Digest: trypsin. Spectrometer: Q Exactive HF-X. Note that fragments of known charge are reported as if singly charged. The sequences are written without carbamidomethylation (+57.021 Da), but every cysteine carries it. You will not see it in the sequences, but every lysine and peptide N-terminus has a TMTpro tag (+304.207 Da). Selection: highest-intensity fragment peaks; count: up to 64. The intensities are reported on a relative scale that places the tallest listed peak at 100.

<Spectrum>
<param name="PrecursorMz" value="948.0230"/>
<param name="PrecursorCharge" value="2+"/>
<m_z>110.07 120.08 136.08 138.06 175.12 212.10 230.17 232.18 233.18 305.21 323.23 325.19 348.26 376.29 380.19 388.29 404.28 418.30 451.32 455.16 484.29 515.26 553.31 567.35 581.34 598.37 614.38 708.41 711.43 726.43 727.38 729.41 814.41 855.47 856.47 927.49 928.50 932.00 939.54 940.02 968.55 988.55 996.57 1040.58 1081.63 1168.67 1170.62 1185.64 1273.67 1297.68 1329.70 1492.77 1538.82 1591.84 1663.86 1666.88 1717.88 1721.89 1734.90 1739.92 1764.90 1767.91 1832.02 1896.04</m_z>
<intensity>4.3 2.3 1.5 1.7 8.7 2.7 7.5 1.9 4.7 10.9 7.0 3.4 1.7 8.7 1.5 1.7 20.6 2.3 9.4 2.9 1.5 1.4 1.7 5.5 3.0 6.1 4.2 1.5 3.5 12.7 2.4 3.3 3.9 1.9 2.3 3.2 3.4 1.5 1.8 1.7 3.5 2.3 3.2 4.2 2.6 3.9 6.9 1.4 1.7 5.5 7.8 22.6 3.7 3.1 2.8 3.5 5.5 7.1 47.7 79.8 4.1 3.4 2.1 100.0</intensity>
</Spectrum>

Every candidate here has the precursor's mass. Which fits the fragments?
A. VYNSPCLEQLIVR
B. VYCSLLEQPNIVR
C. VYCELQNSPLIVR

Option: B; peptide: VYCSLLEQPNIVR. Matched fragment ions of the b and y series: 3 for A, 14 for B and 5 for C.

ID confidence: 0.99
What each peak is: [(136.08, "Y immonium"), (175.12, "y1"), (305.21, "cleaved tag"), (376.29, "a1"), (404.28, "b1"), (484.29, "y4-NH3"), (567.35, "b2"), (581.34, "y5-NH3"), (598.37, "y5"), (726.43, "y6"), (727.38, "b3"), (814.41, "b4"), (855.47, "y7"), (927.49, "b5"), (928.50, "b5 isotope"), (968.55, "y8"), (1040.58, "b6"), (1081.63, "y9"), (1168.67, "y10"), (1297.68, "b8")]